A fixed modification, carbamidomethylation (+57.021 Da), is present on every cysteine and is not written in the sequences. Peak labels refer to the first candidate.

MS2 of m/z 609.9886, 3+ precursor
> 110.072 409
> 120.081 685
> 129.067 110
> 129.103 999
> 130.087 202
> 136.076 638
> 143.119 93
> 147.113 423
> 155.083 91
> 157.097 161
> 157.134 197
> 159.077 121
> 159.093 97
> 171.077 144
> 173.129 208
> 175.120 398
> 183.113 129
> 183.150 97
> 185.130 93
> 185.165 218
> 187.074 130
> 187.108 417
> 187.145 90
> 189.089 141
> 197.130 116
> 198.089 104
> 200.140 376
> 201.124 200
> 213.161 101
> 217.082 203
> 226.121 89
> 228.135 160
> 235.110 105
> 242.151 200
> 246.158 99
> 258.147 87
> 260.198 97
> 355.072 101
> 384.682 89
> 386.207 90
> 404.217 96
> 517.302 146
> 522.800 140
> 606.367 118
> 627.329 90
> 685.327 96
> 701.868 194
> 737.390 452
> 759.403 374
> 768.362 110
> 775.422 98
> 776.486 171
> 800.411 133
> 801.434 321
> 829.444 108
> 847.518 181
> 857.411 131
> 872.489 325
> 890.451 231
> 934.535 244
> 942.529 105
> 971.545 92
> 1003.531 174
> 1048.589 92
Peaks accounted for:
mz,ion
147.11,y1
404.22,y3
517.30,y4
759.40,y6
872.49,y7
971.55,y8
242.15,b2
685.33,b7
857.41,b9
129.10,y1-H2O
130.09,y1-NH3
258.15,y2-H2O
386.21,y3-H2O
768.36,b8-H2O
Best match: IQAGEGETAVLNQLQEK
Confidence in the match: 99%
Other contenders: n/a
Modified residues: none; Chemical formula: C77H130N22O29; Share of listed intensity explained: 26%; Bond coverage: 8 of 16; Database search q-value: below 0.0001; Species: Homo sapiens; Observed mass: 1826.944 Da; Order not shown by the fragments: I1-Q2, A3-E7, T8-A9, N12-Q13, Q15-E16

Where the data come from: Sample organism: Homo sapiens. Sample conditions: material: integrin adhesion complexes from keratinocytes; time: 72 h culture; extract: DTBP-crosslinked integrin adhesion complex isolation, in-gel trypsin digestion. Peptides were generated by digestion with trypsin. MS/MS acquired on Q Exactive HF.